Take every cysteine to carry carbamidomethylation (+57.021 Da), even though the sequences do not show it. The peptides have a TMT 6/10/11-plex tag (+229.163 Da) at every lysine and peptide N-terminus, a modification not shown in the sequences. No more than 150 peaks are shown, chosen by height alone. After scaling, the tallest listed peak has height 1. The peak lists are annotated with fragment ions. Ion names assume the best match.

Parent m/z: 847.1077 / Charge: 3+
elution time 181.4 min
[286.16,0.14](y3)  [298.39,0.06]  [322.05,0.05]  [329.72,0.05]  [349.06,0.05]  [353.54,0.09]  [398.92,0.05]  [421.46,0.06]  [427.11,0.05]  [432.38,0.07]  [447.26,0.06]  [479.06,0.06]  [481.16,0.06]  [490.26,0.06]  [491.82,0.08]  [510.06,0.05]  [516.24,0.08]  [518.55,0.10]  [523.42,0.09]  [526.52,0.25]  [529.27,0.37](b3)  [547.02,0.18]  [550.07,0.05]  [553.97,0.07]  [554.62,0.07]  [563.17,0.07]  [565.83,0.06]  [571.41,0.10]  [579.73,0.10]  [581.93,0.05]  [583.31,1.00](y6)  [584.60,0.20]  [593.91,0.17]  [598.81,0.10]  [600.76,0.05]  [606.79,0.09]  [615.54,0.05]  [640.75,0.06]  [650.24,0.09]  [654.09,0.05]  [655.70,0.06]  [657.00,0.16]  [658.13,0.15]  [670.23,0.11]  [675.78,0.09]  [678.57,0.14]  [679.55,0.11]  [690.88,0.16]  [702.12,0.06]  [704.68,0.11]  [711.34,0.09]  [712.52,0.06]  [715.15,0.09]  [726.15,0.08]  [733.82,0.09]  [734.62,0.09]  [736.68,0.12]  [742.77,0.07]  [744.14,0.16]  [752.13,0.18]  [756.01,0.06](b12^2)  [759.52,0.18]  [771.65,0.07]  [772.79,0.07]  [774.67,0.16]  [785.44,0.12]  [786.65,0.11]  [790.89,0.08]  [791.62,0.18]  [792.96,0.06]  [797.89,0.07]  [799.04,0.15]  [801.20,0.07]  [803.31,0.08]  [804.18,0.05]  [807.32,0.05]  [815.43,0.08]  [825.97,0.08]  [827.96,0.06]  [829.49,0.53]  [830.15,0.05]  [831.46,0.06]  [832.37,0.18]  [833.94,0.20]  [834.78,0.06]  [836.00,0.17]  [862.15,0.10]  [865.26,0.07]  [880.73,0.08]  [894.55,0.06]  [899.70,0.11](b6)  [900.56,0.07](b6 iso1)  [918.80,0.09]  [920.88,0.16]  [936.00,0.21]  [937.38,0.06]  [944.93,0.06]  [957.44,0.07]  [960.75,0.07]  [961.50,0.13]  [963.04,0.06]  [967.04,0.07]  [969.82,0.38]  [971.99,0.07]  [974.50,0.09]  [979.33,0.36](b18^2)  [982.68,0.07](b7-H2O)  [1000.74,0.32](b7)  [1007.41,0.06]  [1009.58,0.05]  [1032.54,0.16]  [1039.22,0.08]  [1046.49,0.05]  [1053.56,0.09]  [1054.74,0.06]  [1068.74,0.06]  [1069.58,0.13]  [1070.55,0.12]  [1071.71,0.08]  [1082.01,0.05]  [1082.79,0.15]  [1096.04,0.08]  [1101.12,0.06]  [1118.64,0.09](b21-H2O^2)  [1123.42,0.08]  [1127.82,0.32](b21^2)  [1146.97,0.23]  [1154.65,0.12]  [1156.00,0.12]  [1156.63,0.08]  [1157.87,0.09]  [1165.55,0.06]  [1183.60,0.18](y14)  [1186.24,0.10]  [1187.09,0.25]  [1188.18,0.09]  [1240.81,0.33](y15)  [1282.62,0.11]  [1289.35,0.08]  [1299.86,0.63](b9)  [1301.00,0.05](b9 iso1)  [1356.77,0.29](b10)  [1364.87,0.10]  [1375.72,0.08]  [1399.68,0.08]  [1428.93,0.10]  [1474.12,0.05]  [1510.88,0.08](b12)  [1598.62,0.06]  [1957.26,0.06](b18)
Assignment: DLAPLCTWLGPGSSGGSAPSLGPL
Match probability: 0.90
PTMs: only the fixed ones | Elemental formula: C110[13C]4H180N27[15N]O35S | Calculated mass: 2538.2991 Da | Error: +0.8 ppm | Cleavages seen: 8 of 23 | Organism: Paratrimastix pyriformis | Precursor neutral mass: 2538.301 Da | Peptide ends: one end was not made by the enzyme | Stretches of unproven order: D1-A3, P4-C6, W8-L9, P11-G12, S13-A18, P19-L21, G22-L24

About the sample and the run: The sample analysed here came from Paratrimastix pyriformis. Recorded for this sample: material: cells; tmt channels: differential centrifugation subcellular fractions (LOPIT). Proteolysis: trypsin. Instrument: Orbitrap Fusion, CID. The fragment scans are low resolution (about ±0.5 m/z).